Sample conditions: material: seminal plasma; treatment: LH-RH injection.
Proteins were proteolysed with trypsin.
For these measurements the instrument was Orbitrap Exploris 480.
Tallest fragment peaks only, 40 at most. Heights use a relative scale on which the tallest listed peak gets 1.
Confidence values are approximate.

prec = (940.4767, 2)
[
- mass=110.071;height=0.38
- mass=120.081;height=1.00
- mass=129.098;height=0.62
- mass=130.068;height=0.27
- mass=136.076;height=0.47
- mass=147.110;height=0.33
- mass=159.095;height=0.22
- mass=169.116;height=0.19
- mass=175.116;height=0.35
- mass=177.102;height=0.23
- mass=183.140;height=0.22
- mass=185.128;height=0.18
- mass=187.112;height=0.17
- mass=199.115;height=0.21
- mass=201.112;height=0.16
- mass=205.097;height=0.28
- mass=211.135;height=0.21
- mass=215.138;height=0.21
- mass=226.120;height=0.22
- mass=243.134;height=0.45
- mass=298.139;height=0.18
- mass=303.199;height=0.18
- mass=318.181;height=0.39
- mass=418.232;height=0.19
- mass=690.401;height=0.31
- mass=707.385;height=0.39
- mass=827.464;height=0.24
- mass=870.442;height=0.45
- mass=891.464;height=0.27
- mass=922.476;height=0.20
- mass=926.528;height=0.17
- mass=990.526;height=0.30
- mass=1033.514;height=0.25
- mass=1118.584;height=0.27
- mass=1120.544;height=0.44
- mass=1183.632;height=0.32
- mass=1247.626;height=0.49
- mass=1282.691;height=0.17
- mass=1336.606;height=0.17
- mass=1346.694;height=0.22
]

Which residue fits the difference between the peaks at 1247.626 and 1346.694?
The gap is 99.068, which matches valine (V), residue mass 99.068.

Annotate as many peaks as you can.
y3	303.199
y4	418.232
y8	891.464
y9	990.526
y10	1118.584
y11	1247.626
y12	1346.694
b3	318.181
y8-CH4SO	827.464
y9-CH4SO	926.528
y11-CH4SO	1183.632
y12-CH4SO	1282.691
imm F	120.081

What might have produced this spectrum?
LGFSEVEQVQM(+15.99)VVDGVK
Conf.: 99%

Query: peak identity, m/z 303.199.
m/z 303.199 corresponds to y3, i.e. the last 3 residues (GVK), charge 1+.

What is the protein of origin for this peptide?
Creatine kinase M-type (EOD39_14001, A0A662YNZ7, Acipenser ruthenus), residues 415 to 431; the same sequence is also encoded elsewhere (other genes: 2).

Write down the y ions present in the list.
y3, y4, y8, y9, y10, y11 and y12.